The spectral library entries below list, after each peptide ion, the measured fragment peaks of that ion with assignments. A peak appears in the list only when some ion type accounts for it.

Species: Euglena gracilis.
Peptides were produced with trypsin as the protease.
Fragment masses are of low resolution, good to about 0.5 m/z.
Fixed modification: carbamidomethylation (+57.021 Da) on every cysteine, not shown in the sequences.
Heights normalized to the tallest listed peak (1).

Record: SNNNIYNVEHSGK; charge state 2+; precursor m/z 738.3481
[291.13:0.18] [y3]
[402.15:0.19] [a4]
[412.16:0.11] [b4-H2O]
[413.11:0.12] [b4-NH3]
[428.20:0.20] [y4]
[430.14:0.58] [b4]
[543.23:0.47] [b5]
[557.25:0.12] [y5]
[637.79:0.40] [y11 2+]
[656.31:0.36] [y6]
[689.26:0.11] [b6-NH3]
[694.78:0.10] [y12 2+]
[706.30:0.10] [b6]
[770.36:0.23] [y7]
[933.43:1.00] [y8]
[1046.52:0.18] [y9]
[1160.56:0.12] [y10]
How sure: very strong

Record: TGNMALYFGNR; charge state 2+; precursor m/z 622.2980
[273.08:0.19] [b3]
[404.13:0.23] [b4]
[458.14:0.15] [b5-NH3]
[493.22:0.29] [y4]
[570.28:0.13] [b6-H2O]
[613.26:0.16] [p-H2O 2+]
[639.27:0.13] [y5-NH3]
[656.29:0.84] [y5]
[769.38:1.00] [y6]
[770.38:0.56] [y6 13C]
[840.42:0.85] [y7]
[841.42:0.25] [y7 13C]
How sure: very strong

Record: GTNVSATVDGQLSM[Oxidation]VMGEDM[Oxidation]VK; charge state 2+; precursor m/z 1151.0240
[273.09:0.45] [b3]
[354.15:0.50] [b4-H2O]
[442.17:0.50] [b5-NH3]
[459.20:0.36] [b5]
[508.22:0.73] [y4]
[513.21:0.40] [b6-NH3]
[631.27:0.39] [b7]
[637.26:0.31] [y5]
[694.32:0.48] [y6]
[695.30:0.21] [y6 13C]
[712.35:0.62] [b8-H2O]
[730.35:0.46] [b8]
[845.40:0.48] [b9]
[902.40:0.22] [b10]
[921.91:0.46] [y17 2+]
[924.43:0.40] [y8]
[1030.48:0.46] [b11]
[1071.44:0.17] [y9]
[1142.03:0.57] [p-H2O 2+]
[1143.56:1.00] [b12]
[1158.60:0.17] [y10]
[1271.59:0.72] [y11]
[1272.56:0.15] [y11 13C]
[1458.67:0.17] [b15-H2O]
How sure: strong
Alternatives: GTNVSATVDGQLSMVM[Oxidation]GEDM[Oxidation]VK - very weak